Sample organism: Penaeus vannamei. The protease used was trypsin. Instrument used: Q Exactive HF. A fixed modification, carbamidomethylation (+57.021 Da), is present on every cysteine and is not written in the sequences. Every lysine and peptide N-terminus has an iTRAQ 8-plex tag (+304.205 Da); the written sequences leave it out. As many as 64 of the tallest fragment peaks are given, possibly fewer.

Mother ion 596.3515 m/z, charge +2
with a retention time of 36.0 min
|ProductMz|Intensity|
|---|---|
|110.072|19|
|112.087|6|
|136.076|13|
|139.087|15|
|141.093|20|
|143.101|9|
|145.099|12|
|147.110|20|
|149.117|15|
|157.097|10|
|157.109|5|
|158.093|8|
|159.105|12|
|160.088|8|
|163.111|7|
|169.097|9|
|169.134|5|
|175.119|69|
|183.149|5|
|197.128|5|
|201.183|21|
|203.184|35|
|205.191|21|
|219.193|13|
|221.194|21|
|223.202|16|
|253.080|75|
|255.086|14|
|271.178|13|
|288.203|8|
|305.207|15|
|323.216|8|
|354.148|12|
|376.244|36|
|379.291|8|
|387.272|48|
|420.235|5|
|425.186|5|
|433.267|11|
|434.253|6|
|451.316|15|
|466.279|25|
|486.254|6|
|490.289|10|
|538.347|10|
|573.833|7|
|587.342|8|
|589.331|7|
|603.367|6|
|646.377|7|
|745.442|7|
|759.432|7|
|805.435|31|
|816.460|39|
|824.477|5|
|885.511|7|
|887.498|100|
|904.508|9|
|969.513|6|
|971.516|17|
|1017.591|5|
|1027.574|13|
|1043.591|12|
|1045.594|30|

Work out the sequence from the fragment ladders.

Given a precursor m/z of 596.3515 and a charge of 2+, the neutral mass equals 1190.688 Da.

The y ladder begins at 19.018 (water plus a proton) and is read from the C-terminus:
y1 175.119: +156.101 = R
y2 288.203: +113.084 = L/I
y3 387.272: +99.069 = V
y5 589.331: +202.059 = tentatively A + M, or D + S, order unknown
y7 759.432: +170.101 = tentatively A + V, or G + L/I, order unknown
y8 816.460: +57.028 = G
The last y ion falls 375.24 short of MH+, which corresponds to A with the terminal +304.21

b series, read from the N-terminus, beginning at a proton (1.007):
b1 376.244: +375.237 = A with the terminal +304.21
b2 433.267: +57.023 = G
b3 490.289: +57.022 = G
b4 603.367: +113.078 = L/I
b6 805.435: +202.068 = tentatively A + M, or D + S, order unknown
b7 904.508: +99.073 = V
b8 1017.591: +113.083 = L/I
Remaining mass between the last b ion and MH+ - H2O: 156.09 = R

These singly charged ions give only part of the sequence: AGGL(202.068 Da)VLR. Leu and Ile weigh the same, so both are written L.

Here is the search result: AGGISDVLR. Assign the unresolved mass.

SD weighs 202.059, for the gap of 202.068.
Its calculated mass is 1190.693 Da, and the precursor gives 1190.688.

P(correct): 99%
What each peak is:
112.087  Imm-R-NH3
157.109  y1-H2O+
158.093  y1-NH3+
175.119  y1+
271.178  y2-NH3+
288.203  y2+
376.244  b1+
387.272  y3+
433.267  b2+
490.289  b3+
587.342  prec-H2O++
589.331  y5+
603.367  b4+
759.432  y7+
805.435  b6+
816.460  y8+
904.508  b7+
1017.591  b8+